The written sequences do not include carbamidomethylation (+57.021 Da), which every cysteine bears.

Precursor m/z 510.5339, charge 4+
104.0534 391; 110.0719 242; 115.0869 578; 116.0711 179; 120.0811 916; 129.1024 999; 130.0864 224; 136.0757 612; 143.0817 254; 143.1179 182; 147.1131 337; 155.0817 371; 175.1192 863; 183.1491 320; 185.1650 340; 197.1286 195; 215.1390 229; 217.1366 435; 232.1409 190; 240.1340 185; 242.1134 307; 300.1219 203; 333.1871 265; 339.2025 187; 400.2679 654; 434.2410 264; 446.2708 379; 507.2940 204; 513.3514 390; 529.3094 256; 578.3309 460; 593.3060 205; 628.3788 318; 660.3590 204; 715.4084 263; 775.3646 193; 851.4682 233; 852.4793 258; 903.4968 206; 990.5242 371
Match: AAPGSPLDKLVSSTSDLPKR (high, 90%)
Modifications: none; Elemental formula: C88H151N25O30; Precursor error: +0.3 ppm; Matched intensity: 32%; Protein: Hydroxymethylglutaryl-CoA synthase, mitochondrial (HMGCS2, P54868); Species: Homo sapiens; Observed mass: 2038.106 Da; Order not fixed by the main ion series: G4-V11, S13-T14, P18-K19
Explained peaks: a(2) = 115.0869, b(2) = 143.0817, y(1) = 175.1192, b(3) = 240.1340, internal-PGS = 242.1134, y(3) = 400.2679, y(4) = 513.3514, y(5) = 628.3788, y(6) = 715.4084, y(8) = 903.4968, y(9) = 990.5242

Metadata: Organism: Homo sapiens. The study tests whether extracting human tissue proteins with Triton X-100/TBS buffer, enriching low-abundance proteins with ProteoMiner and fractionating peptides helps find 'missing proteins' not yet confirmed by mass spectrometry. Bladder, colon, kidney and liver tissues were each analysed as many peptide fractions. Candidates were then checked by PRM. The sample: material: colon tissue; method: LC-MS/MS, Q Exactive HF. Method used for fragmentation: HCD.